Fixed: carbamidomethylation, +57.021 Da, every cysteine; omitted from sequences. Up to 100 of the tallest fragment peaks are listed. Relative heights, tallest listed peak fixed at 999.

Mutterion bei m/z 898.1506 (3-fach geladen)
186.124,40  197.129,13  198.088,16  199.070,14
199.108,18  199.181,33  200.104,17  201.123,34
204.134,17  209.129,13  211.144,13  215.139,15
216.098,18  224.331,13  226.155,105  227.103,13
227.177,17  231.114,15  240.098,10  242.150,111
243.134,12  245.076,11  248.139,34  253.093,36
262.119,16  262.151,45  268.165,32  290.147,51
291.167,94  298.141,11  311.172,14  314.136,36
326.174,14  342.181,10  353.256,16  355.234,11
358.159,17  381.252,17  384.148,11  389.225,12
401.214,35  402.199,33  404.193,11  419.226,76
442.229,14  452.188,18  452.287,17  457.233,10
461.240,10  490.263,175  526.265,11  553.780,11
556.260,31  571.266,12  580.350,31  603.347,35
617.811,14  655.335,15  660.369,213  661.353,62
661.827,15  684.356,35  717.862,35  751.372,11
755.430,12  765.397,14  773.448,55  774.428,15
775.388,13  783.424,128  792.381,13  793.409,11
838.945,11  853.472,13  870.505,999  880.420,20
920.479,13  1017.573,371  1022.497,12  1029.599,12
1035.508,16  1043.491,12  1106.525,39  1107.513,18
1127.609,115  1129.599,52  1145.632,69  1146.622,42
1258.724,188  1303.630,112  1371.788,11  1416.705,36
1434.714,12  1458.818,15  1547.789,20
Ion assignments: 204.13 [y(2)], 291.17 [y(3)], 419.23 [y(4)], 490.26 [y(5)], 603.35 [y(6)], 660.37 [y(7)], 773.45 [y(8)], 870.51 [y(9)], 1017.57 [y(10)], 1145.63 [y(11)], 1258.72 [y(12)], 1371.79 [y(13)], 1458.82 [y(14)], 226.16 [b(2)], 442.23 [b(4)], 571.27 [b(5)], 684.36 [b(6)], 783.42 [b(7)], 920.48 [b(8)], 1035.51 [b(9)], 553.78 [b(10)++], 617.81 [b(11)++], 1434.71 [b(13)], 717.86 [b(13)++], 1547.79 [b(14)], 186.12 [y(2)-H2O], 401.21 [y(4)-H2O], 402.20 [y(4)-NH3], 755.43 [y(8)-H2O], 853.47 [y(9)-NH3], 1127.61 [y(11)-H2O], 209.13 [b(2)-NH3], 1303.63 [b(12)-H2O], 1416.71 [b(13)-H2O], 765.40 [b(14)-H2O++], 198.09 [int QS-H2O], 199.11 [int PT], 199.18 [int II-CO], 200.10 [int AQ], 201.12 [int SI], 211.14 [int PI], 215.14 [int EL-CO], 216.10 [int QS], 227.18 [int II], 242.15 [int IQ], 243.13 [int EL], 245.08 [int DE], 253.09 [int HD], 268.17 [int PIG], 314.14 [int PTD], 355.23 [int IIQ], 358.16 [int DEL], 381.25 [int PIGL], 452.19 [int HDAQ], 452.29 [int PIGLA], 556.26 [int PTDEL]
Hits: {"KPTDELVHDAQSIIQFPIGLAQSGK": 0.99}
Modifications: none
Calculated monoisotopic mass: 2691.4232 Da
Precursor error: +2.5 ppm
Intensity explained: 83%
Cleavages seen: 21 of 24
Taxon: Sordaria macrospora
Precursor neutral mass: 2691.430 Da
Order not shown by the fragments: K1-P2, T3-D4, G24-K25

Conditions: Source species: Sordaria macrospora. Mycelium grown 3 days in BMM, biotin pulse; lysis, Strep-Tactin affinity capture of biotinylated proteins, SDS-PAGE, in-gel trypsin digestion, C18 StageTips; nanoLC C18 on Q Exactive HF, data-dependent top10 HCD; MaxQuant LFQ. The sample: material: mycelium, biotin affinity-enriched proteins; medium: Biomalt maize medium. Protease used: trypsin. Analysis was carried out on Q Exactive HF. Fragment m/z values are singly charged equivalents where a charge could be assigned, and as recorded otherwise.